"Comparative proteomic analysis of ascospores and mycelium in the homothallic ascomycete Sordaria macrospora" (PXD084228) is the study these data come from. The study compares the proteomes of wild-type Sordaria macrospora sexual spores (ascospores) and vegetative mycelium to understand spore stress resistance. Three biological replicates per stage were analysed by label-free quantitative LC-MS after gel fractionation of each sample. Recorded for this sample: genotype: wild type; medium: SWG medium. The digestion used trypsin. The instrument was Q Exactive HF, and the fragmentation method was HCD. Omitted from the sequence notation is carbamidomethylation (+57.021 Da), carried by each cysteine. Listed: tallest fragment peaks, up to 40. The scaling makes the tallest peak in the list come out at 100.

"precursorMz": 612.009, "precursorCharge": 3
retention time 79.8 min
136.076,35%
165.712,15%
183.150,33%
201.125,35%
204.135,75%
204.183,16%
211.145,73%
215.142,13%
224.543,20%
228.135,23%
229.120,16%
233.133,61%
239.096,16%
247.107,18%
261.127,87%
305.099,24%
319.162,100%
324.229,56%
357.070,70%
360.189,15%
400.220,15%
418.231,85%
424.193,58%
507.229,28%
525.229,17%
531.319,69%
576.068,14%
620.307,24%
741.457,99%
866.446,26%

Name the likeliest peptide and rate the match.
1) M[+15.9949]LYTLLDINPLIVN[+0.9840]GK - very high, 99%

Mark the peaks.
y(2): 204.135
y(3): 319.162
y(4): 418.231
y(5): 531.319
y(7): 741.457
b(2): 261.127
b(3): 424.193
b(4): 525.229
b(7): 866.446
y(4)-H2O: 400.220
b(4)-H2O: 507.229
b(5)-H2O: 620.307
a(2): 233.133
int(PL-CO): 183.150
int(LD-CO): 201.125
int(PL): 211.145
int(TL): 215.142
int(IN): 228.135
int(LD): 229.120
int(PLI): 324.229
immonium Y: 136.076

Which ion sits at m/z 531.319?
m/z 531.319: y(5), the last 5 residues (IVNGK), charge 1+.

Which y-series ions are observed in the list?
y2, y3, y4, y5 and y7.

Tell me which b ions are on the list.
b2, b3, b4 and b7.